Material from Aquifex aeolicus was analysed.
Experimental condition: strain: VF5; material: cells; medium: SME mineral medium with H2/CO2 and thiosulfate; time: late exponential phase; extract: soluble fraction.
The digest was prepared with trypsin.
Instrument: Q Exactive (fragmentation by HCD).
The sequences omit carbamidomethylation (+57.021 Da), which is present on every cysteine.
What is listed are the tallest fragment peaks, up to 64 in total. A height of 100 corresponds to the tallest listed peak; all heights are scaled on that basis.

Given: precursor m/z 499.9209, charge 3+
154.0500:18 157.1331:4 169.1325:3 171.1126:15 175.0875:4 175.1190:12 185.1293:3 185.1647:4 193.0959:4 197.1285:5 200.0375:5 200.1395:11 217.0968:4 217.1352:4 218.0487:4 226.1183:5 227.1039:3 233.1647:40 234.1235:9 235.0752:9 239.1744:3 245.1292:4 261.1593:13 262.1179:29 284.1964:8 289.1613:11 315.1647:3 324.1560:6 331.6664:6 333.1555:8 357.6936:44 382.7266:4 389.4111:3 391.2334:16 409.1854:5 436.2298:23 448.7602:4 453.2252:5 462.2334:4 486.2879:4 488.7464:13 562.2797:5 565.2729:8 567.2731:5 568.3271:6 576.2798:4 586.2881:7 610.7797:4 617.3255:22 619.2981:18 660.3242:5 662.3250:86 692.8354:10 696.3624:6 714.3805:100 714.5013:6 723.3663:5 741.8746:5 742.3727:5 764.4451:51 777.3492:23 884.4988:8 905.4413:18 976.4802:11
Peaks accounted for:
m/z 175.12: y1
m/z 289.16: y3
m/z 436.23: y4
m/z 565.27: y5
m/z 662.33: y6
m/z 331.67: y6^2
m/z 777.35: y7
m/z 905.44: y8
m/z 453.23: y8^2
m/z 976.48: y9
m/z 488.75: y9^2
m/z 562.28: y10^2
m/z 619.30: y11^2
m/z 692.84: y12^2
m/z 261.16: b2
m/z 576.28: b5-NH3
m/z 233.16: a2
m/z 262.12: internal FGG
m/z 315.16: internal AKD
m/z 333.16: internal NFA
m/z 409.19: internal FNF
m/z 462.23: internal FAKD
Matches:
- IFNFAKDPEFGGR	confident
PTMs: none
Share of listed intensity explained: 44%
Bond coverage: 11 of 12
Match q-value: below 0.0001
Protein: Glycogen phosphorylase (glgP, O66932)
Organism: Aquifex aeolicus
Observed mass: 1496.741 Da